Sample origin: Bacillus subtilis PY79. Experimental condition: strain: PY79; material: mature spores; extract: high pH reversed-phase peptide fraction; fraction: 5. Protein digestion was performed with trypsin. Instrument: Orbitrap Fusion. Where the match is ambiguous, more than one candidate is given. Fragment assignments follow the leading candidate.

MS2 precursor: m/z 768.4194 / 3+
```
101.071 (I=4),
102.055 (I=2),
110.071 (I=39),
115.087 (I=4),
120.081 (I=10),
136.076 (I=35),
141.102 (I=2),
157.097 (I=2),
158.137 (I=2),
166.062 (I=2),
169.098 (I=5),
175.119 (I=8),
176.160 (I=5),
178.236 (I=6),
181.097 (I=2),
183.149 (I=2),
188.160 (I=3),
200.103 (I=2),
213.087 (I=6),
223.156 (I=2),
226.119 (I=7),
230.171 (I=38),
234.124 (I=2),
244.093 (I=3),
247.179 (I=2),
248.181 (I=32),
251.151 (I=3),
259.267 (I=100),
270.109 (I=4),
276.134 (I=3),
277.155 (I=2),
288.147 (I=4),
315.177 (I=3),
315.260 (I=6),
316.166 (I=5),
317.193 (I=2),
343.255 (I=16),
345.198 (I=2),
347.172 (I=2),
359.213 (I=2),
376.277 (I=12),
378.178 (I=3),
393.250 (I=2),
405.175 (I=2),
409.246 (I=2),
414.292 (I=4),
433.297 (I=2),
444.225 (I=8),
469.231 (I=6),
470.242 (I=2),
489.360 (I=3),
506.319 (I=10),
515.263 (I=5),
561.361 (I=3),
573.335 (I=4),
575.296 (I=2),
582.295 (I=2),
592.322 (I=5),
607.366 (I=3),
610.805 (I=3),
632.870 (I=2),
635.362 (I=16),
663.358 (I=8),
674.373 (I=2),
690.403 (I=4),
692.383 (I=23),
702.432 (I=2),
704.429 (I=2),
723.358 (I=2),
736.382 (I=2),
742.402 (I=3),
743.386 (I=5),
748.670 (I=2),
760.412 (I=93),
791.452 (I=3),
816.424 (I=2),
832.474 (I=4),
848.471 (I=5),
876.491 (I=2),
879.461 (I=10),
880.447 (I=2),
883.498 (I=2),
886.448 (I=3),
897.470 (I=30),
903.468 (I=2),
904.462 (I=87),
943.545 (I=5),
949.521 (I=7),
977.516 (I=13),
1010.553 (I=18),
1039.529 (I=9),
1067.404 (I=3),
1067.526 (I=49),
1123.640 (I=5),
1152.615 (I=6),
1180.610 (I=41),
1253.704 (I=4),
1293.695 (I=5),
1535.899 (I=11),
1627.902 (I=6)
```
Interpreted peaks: 760.412 y7, 904.462 b6, 1067.526 b7, 1180.610 b8, 110.071 imm H, 230.171 intact tag, 136.076 imm Y, 897.470 y8, 692.383 b4, 1010.553 y9, 635.362 b3, 343.255 b1, 506.319 b2, 120.081 imm F, 1039.529 a7, 175.119 y1, 663.358 y6, 444.225 internal-PAFQ, 315.260 a1, 1152.615 a8, 213.087 internal-PD, 1293.695 b9, 515.263 internal-PAFQA, 743.386 y7-NH3, 316.166 internal-PAF, 592.322 y5, 169.098 internal-PA, 1123.640 y10, 270.109 internal-GPD, 101.071 imm Q, 886.448 b6-H2O, 251.151 internal-LH, 607.366 a3, 276.134 internal-FQ, 223.156 internal-LH-CO, 277.155 internal-YL, 880.447 y8-NH3, 141.102 internal-PA-CO, 200.103 internal-QA, 674.373 b4-H2O, 317.193 y3, 347.172 internal-AFQ, 575.296 y5-NH3, 102.055 imm E
Candidate: [TMT6plex]-IYEGPDYLILHPAFQAAR
Assignment confidence: confident, 99%
Mods: a TMT 6/10/11-plex tag on the N-terminus
Chemical formula: C106[13C]4H164N25[15N]O28
Theoretical neutral mass: 2302.2313 Da
Matched intensity: 66%
Bonds covered: 14 of 17
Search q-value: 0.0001
From protein: Spore coat polysaccharide biosynthesis protein SpsG (spsG, P39627)
Protein positions: 137-154
Precursor neutral mass: 2302.236 Da
Order not shown by the fragments: P5-D6, F14-Q15